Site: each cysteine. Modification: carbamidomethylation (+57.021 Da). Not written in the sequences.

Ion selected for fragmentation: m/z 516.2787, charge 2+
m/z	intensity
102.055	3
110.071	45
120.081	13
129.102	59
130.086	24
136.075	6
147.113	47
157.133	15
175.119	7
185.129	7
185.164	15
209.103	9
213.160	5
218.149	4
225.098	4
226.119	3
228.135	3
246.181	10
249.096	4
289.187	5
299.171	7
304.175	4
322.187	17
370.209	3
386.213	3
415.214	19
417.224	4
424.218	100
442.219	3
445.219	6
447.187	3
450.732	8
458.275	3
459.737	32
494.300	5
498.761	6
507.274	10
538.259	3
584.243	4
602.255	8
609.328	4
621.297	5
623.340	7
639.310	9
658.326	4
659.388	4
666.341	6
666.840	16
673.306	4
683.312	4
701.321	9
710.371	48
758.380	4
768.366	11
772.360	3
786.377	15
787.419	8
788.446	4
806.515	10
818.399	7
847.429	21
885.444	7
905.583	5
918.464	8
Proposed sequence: LAHSETFVK [99%]
Mods: none
Share of listed intensity explained: 75%
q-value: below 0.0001
Neutral mass: 1030.543 Da
Peak annotations: immonium E 102.055 | immonium H 110.071 | immonium F 120.081 | y1-H2O+ 129.102 | y1-NH3+ 130.086 | y1+ 147.113 | a2+ 157.133 | b2+ 185.129 | internal-AH 209.103 | internal-HS 225.098 | y2+ 246.181 | b3-H2O+ 304.175 | b3+ 322.187 | y7-H2O++ 415.214 | y7++ 424.218 | y8-H2O++ 450.732 | y8++ 459.737 | y4+ 494.300 | precursor-H2O++ 507.274 | b5+ 538.259 | b6-H2O+ 621.297 | y5+ 623.340 | b6+ 639.310 | y6+ 710.371 | a7+ 758.380 | b7-H2O+ 768.366 | b7+ 786.377 | y7+ 847.429 | b8+ 885.444 | y8+ 918.464

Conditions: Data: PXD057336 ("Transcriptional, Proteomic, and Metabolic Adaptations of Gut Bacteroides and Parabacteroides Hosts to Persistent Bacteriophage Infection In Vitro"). enzyme=trypsin. Measured on Orbitrap Exploris 480 (HCD).